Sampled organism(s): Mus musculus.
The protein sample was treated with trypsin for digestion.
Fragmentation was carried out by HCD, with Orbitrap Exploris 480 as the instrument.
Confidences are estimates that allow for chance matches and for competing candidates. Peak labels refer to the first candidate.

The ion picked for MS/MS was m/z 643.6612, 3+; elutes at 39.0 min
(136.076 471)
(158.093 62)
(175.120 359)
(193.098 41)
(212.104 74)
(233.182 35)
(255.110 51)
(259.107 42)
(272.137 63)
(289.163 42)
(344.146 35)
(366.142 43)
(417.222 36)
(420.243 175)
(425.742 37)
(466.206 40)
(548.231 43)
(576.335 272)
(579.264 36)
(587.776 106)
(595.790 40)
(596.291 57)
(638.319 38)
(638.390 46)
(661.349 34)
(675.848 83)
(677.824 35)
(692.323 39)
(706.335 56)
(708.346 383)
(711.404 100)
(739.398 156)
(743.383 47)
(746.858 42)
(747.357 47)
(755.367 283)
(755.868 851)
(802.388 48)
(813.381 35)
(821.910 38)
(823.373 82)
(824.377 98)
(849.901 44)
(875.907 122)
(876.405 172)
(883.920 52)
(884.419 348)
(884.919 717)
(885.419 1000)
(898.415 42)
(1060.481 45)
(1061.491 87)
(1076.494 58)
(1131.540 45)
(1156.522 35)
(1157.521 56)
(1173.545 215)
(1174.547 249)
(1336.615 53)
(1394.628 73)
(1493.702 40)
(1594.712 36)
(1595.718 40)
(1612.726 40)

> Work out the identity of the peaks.
175.12	y1
289.16	y2
417.22	y3
708.35	y6
823.37	y7
595.79	y10++
755.37	y13++
420.24	b1
576.34	b3
739.40	b4
158.09	y1-NH3
272.14	y2-NH3
1076.49	y9-NH3
1173.55	y10-NH3
1336.62	y11-NH3
746.86	y13-NH3++
711.40	a4
136.08	imm. Y
596.29	y10++ isotope
747.36	y13-NH3++ isotope
1174.55	y10-NH3 isotope

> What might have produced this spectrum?
(tmtpro)-DVGYPNRDGAYQNR 99%

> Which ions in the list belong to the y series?
y1, y2, y3, y6, y7, y10 and y13.

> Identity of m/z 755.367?
The peak at m/z 755.367 is the ion y13++, which here means the last 13 residues (VGYPNRDGAYQNR), charge 2+.